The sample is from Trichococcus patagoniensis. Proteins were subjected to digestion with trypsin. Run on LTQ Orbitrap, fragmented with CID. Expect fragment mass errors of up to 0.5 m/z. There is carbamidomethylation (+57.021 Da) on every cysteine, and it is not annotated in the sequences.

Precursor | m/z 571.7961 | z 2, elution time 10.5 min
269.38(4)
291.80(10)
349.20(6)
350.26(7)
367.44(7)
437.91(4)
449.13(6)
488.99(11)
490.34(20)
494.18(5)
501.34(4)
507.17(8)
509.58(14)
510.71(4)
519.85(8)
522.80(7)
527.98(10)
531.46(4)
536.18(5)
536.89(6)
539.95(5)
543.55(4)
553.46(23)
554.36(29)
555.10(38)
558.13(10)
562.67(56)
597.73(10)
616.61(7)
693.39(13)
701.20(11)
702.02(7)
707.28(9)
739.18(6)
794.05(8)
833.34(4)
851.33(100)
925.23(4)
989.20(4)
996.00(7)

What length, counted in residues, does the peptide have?
Peptide length = 11 residues.

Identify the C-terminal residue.
K = lysine.

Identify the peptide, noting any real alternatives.
YKGTMGTSVAK
Certainty: secure, 99%

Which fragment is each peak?
693.39 [y7] | 851.33 [y9] | 490.34 [y10^2+] | 291.80 [b2] | 739.18 [b7] | 925.23 [b9] | 833.34 [y9-H2O] | 562.67 [precursor-H2O^2+]

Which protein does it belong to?
CoA-disulfide reductase (C8U37_1024, A0A2T5IQ00), residues 323 to 333.